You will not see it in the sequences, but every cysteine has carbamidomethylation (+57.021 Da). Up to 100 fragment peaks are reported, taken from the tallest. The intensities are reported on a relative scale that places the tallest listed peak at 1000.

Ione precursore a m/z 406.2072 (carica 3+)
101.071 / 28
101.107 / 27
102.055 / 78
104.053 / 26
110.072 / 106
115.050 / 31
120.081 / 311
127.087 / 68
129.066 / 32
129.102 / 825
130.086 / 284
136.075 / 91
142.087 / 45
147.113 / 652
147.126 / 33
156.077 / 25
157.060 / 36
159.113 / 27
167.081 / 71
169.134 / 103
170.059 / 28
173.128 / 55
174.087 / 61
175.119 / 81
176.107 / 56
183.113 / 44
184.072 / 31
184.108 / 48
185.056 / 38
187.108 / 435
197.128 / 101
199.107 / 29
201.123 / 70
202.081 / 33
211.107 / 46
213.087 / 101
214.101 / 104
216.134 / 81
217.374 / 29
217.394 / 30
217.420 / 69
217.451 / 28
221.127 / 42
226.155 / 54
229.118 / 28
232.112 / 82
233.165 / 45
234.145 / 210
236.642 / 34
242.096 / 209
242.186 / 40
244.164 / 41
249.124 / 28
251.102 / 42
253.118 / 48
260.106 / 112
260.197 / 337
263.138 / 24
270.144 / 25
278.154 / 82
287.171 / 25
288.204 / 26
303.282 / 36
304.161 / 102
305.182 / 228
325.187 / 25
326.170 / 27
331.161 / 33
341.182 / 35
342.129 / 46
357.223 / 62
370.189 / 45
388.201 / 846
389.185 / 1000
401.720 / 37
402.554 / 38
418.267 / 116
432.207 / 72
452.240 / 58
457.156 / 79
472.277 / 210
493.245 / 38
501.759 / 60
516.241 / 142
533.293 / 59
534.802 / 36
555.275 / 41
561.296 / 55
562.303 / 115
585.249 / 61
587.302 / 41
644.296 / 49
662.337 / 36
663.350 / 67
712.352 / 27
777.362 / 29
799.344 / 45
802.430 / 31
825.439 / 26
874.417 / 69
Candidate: DVKPDEDLASK
Match confidence: 99%
Elemental formula: C51H85N13O21
Calculated monoisotopic mass: 1215.5983 Da
Mass error: +1.2 ppm
Share of listed intensity explained: 46%
Source protein: SRC kinase signaling inhibitor 1 (SRCIN1, Q9C0H9)
Residues: 373-383
Organism: Homo sapiens
Explained peaks:
101.107,Imm-K
102.055,Imm-E
129.102,y1-H2O
130.086,y1-NH3
147.113,y1
187.108,a2
201.123,y4-NH3++
216.134,y2-H2O
234.145,y2
287.171,y3-H2O
305.182,y3
325.187,b3-H2O
326.170,b3-NH3
341.182,internal KPD
342.129,internal PDE
389.185,y7++
418.267,y4
457.156,internal PDED
493.245,y9-NH3++
501.759,y9++
533.293,y5
555.275,b5
662.337,y6
777.362,y7
799.344,b7
874.417,y8

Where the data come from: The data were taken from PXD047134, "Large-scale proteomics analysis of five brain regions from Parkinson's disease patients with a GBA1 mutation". Sample organism: Homo sapiens. Sample conditions: material: brain tissue; clinical group: idiopathic Parkinson's disease. Proteins were digested with trypsin. MS/MS on Q Exactive HF, fragmentation by HCD.